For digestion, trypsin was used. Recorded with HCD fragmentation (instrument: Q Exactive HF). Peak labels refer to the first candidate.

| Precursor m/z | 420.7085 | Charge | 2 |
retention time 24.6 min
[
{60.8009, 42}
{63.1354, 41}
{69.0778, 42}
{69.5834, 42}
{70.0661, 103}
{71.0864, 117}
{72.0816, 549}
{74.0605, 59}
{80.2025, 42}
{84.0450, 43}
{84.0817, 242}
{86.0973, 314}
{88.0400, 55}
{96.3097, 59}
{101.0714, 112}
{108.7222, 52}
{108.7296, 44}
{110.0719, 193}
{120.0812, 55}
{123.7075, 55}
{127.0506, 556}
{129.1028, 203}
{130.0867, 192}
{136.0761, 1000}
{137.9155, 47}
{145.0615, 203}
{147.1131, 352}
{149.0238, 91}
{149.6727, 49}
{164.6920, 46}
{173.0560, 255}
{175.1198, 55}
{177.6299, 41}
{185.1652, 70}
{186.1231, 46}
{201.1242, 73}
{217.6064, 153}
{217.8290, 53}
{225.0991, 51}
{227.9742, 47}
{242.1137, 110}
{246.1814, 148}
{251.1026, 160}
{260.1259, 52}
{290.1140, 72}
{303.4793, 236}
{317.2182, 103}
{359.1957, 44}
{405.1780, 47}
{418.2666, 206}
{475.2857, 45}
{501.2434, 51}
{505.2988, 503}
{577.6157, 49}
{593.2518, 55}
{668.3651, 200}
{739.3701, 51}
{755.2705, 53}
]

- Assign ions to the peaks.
  m/z 72.0816: imm V
m/z 74.0605: imm T
m/z 84.0817: imm K-NH3
m/z 88.0400: imm D
m/z 129.1028: y1-H2O
m/z 130.0867: y1-NH3
m/z 136.0761: imm Y
m/z 145.0615: a2
m/z 147.1131: y1
m/z 173.0560: b2
m/z 201.1242: y4-NH3(2+)
m/z 242.1137: int(STA-H2O)
m/z 246.1814: y2
m/z 251.1026: int(YS)
m/z 260.1259: int(STA)
m/z 317.2182: y3
m/z 359.1957: int(STAV)
m/z 418.2666: y4
m/z 505.2988: y5
m/z 668.3651: y6

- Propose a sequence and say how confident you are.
  GDYSTAVK
Match confidence: confident, 99%

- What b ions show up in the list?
  b2.

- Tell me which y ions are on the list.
  y1, y2, y3, y4, y5 and y6.

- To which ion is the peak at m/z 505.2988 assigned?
  m/z 505.2988 represents y5, namely the last 5 residues (STAVK), charge 1+.